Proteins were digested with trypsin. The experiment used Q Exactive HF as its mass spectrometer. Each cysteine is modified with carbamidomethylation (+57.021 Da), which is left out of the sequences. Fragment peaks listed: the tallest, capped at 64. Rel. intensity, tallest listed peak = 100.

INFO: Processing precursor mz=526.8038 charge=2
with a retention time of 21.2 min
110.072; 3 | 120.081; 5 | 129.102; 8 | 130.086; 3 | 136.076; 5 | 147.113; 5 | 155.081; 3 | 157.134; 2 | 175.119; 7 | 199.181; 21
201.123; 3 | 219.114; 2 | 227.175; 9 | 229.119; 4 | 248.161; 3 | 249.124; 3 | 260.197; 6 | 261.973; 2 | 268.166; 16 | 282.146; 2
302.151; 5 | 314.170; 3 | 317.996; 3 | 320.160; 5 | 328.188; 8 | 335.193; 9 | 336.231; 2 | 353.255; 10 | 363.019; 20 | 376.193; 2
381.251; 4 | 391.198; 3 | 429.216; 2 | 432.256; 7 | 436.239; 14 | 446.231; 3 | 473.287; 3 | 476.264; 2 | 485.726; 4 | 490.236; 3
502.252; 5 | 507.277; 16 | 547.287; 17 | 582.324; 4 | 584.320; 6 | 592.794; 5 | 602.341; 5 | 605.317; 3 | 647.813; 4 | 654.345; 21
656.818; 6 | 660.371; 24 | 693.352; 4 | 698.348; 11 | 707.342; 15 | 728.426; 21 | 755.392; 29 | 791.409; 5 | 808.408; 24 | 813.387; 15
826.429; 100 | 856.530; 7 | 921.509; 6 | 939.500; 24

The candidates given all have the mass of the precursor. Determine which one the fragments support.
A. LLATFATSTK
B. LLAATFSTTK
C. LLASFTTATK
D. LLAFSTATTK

Chosen: A (LLATFATSTK). Looking at matched b and y ions, we get 9 for A, 7 for B, 6 for C and 6 for D.

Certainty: near certain, 99%
Annotation: 120.081 is Imm-F | 129.102 is y1-H2O | 130.086 is y1-NH3 | 147.113 is y1 | 199.181 is a2 | 219.114 is FA internal | 227.175 is b2 | 248.161 is y2 | 249.124 is TF internal | 302.151 is ATF-H2O internal | 320.160 is ATF internal | 335.193 is y3 | 381.251 is b4-H2O | 391.198 is ATFA internal | 436.239 is y4 | 507.277 is y5 | 654.345 is y6 | 755.392 is y7 | 826.429 is y8 | 921.509 is y9-H2O